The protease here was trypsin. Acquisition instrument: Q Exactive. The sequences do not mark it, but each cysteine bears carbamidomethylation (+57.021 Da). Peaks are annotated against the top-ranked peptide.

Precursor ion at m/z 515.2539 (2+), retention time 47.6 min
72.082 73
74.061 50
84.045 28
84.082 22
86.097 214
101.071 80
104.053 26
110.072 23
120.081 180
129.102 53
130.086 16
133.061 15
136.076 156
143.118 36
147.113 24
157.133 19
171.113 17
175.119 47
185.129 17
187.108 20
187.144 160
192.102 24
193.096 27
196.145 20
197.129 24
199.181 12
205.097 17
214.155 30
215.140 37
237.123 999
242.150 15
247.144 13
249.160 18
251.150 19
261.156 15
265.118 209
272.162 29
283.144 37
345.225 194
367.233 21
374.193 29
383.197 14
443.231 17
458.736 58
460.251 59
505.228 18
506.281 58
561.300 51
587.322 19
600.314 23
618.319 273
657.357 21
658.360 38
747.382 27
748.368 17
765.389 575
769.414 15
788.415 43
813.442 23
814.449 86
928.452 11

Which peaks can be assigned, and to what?
a1 74.061, imm L/I 86.097, imm F 120.081, imm Y 136.076, int. GI-CO 143.118, int. GI 171.113, y1 175.119, int. FG 205.097, a2 237.123, b2 265.118, y3 345.225, y7-H2O 2+ 374.193, y7 2+ 383.197, y4 460.251, y5 561.300, y6-H2O 600.314, y6 618.319, y7-H2O 747.382, y7-NH3 748.368, y7 765.389, y8 928.452

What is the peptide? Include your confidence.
{"TYFGTDGIR": "high"}

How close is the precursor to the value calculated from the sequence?
Against the calculated m/z of 515.2536, the error is +0.5 ppm.